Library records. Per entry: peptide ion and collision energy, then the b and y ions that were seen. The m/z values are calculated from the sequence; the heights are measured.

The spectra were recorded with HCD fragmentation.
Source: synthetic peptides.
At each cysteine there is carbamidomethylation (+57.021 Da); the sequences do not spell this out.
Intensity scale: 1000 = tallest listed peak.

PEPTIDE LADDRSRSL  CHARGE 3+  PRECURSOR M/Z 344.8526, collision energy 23
132.102/2 (y1);185.128/16 (b2);219.134/3 (y2);300.155/4 (b3);
309.688/30 (y5++);367.201/235 (y6++);375.235/1 (y3);424.715/239 (y7++);
451.228/9 (b8++);460.233/1000 (y8++);462.267/6 (y4)

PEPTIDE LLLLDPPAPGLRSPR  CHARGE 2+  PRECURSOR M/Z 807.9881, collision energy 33
175.119/14 (y1);227.175/36 (b2);272.172/7 (y2);340.259/15 (b3);
359.204/2 (y3);391.735/7 (y7++);427.254/5 (y8++);475.780/31 (y9++);
515.305/27 (y4);524.307/1000 (y10++);568.370/3 (b5);782.463/10 (y7);
853.500/2 (y8);950.553/11 (y9);1047.606/40 (y10);1162.633/2 (y11)

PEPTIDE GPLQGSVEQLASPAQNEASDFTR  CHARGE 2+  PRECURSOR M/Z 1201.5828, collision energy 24
155.081/27 (b2);175.119/74 (y1);268.166/38 (b3);276.167/54 (y2);
396.224/116 (b4);423.235/123 (y3);453.246/32 (b5);538.262/61 (y4);
540.278/37 (b6);625.294/126 (y5);639.346/137 (b7);696.331/117 (y6);
697.321/30 (y13++);768.389/103 (b8);825.374/71 (y7);896.447/116 (b9);
939.417/147 (y8);1003.974/18 (y19++);1009.531/265 (b10);1067.475/76 (y9);
1068.004/93 (y20++);1080.568/384 (b11);1124.546/24 (y21++);1138.512/37 (y10);
1167.600/430 (b12);1173.072/12 (y22++);1235.565/1000 (y11);1322.597/651 (y12);
1335.690/40 (b14);1393.634/437 (y13);1463.749/48 (b15);1506.718/171 (y14);
1577.792/14 (b16);1634.777/111 (y15);1706.834/24 (b17);1763.819/155 (y16);
1777.871/29 (b18);1862.888/43 (y17);1864.904/21 (b19);1949.920/25 (y18);
1979.931/11 (b20)